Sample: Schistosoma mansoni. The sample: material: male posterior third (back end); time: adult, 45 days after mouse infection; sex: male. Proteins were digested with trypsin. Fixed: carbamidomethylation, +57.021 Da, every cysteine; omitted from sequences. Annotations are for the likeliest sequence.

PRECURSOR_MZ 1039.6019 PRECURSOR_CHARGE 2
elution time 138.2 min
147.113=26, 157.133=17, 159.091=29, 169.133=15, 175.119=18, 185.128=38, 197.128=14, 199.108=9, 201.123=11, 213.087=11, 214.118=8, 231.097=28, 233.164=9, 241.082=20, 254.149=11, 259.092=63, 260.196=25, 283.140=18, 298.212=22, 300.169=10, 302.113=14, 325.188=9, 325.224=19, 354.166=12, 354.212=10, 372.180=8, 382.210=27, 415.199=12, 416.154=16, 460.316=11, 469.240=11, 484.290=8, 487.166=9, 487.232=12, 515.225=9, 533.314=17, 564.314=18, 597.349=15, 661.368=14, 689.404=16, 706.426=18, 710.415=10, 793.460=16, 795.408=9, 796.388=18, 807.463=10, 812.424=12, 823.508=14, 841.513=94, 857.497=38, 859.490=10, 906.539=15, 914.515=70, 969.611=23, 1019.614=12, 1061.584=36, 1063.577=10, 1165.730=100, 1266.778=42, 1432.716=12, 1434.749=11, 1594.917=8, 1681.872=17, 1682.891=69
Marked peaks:
y1 +K 147.11
y2 +I 260.20
y4 +SI 460.32
y8 841.51
y9 +K 969.61
y11 +PV 1165.73
y12 +T 1266.78
y15 +DNV 1594.92
b2 +AL 185.13
b3 +I 298.21
b4 +W 484.29
b7 +DNV 812.42
y8-H2O 823.51
b7-NH3 795.41
a2 157.13
int PAN 283.14
int PVK 325.22
int PANV 382.21
int IWD 415.20
int WDN 416.15
int PANVS 469.24
int WDNV 515.23
immonium W 159.09
Best hit: ALIWDNVTPVKPANVSIIK (very high, 99%)
Precursor mass error: -2.1 ppm | Matched intensity: 44% | Bond coverage: 10 of 18 | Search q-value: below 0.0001 | Protein: Tegumental antigen (SmTAL12, G4VR24) | Residues: 77-95 | Protein's organism: Schistosoma mansoni | Stretches of unproven order: A1-L2, D5-V7, P9-V10, P12-V15, S16-I17